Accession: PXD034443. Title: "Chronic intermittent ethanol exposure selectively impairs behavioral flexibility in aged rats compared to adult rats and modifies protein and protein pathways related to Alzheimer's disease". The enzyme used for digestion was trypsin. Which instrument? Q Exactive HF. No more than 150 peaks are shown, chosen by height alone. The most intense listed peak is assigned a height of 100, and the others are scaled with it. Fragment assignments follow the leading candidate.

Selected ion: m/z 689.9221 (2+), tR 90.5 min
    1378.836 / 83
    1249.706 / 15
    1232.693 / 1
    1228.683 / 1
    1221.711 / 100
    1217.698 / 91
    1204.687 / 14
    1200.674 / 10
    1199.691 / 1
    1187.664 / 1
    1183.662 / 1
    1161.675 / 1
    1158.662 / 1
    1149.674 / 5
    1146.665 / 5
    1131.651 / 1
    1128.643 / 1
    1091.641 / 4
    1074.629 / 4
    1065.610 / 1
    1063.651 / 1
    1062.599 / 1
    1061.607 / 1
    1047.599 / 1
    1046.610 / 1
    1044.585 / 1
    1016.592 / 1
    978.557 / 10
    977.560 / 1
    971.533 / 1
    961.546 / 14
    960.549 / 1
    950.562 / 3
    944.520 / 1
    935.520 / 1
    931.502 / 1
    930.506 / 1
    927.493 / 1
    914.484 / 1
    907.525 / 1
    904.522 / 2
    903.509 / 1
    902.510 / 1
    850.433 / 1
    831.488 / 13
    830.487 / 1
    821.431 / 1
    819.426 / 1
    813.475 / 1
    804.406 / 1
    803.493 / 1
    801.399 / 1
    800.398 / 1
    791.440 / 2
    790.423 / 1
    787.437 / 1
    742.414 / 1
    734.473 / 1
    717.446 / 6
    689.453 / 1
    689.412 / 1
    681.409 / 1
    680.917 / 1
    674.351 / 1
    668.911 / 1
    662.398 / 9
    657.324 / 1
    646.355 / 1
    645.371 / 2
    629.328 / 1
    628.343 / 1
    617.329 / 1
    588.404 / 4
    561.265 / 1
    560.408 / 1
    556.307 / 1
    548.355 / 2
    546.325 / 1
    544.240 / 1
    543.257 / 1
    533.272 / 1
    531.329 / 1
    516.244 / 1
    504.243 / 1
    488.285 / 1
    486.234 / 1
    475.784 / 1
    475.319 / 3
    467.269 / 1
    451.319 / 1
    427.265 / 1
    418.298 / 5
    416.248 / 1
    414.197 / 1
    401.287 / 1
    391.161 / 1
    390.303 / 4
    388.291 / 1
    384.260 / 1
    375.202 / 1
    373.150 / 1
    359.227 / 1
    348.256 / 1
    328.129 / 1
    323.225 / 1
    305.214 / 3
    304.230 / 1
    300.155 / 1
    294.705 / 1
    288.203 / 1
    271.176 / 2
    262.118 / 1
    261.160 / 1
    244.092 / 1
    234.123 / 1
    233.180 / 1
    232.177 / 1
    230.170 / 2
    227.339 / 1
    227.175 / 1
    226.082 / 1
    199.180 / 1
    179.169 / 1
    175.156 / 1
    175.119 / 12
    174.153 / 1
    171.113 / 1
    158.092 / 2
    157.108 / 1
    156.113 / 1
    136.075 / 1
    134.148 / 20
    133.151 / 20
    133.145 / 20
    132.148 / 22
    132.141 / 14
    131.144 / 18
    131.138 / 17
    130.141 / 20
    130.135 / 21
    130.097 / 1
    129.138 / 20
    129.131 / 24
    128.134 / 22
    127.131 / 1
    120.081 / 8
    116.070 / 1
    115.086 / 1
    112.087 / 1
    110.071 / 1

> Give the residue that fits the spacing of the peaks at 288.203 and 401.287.
The difference is 113.084, which corresponds to leucine or isoleucine (L/I), residue mass 113.084.

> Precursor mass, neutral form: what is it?
The neutral mass is 1377.830 Da, from (m/z − 1.00728) × 2.

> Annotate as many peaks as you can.
y1 +R 175.12 | y2 +L 288.20 | y3 +L 401.29 | y4 +F 548.36 | y5 +N 662.40 | y6 +E 791.44 | y7 +L 904.52 | y8 +G 961.55 | b1 +(tmtpro)-I 418.30 | b2 +G 475.32 | b3 +L 588.40 | b4 +E 717.45 | b5 +N 831.49 | b6 +F 978.56 | b7 +L 1091.64 | y1-H2O 157.11 | y1-NH3 158.09 | y2-NH3 271.18 | y3-NH3 384.26 | y4-NH3 531.33 | y5-NH3 645.37 | y8-NH3 944.52 | b5-H2O 813.48 | b6-H2O 960.55 | a1 390.30 | a3 560.41 | a4 689.45 | a5 803.49 | a6 950.56 | a7 1063.65 | precursor-H2O^2+ 680.92 | precursor-NH3^2+ 681.41 | precursor 1378.84 | int(GLE) 300.16 | int(ENF-H2O) 373.15 | int(NFL) 375.20 | int(ENF) 391.16 | int(GLEN) 414.20 | int(NFLL) 488.29 | int(LENF) 504.24 | immonium R-NH3 112.09 | immonium F 120.08 | cleaved tag 305.21 | reporter 127.13 | reporter 128.13 | reporter 129.13 | reporter 129.14 | reporter 130.14 | reporter 130.14 | reporter 131.14 | reporter 131.14 | reporter 132.14 | reporter 132.15 | reporter 133.15 | reporter 133.15 | reporter 134.15

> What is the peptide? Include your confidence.
(tmtpro)-IGLENFLLR, 99%

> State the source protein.
Sorting nexin-4 (Snx4, A0A8I6AAD8), residues 156 to 164 (not unique: other genes encoding it, 2).

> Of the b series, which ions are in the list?
b1, b2, b3, b4, b5, b6 and b7.

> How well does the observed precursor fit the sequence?
The computed m/z is 689.9225; the error is therefore -0.6 ppm.

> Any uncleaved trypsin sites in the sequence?
Zero.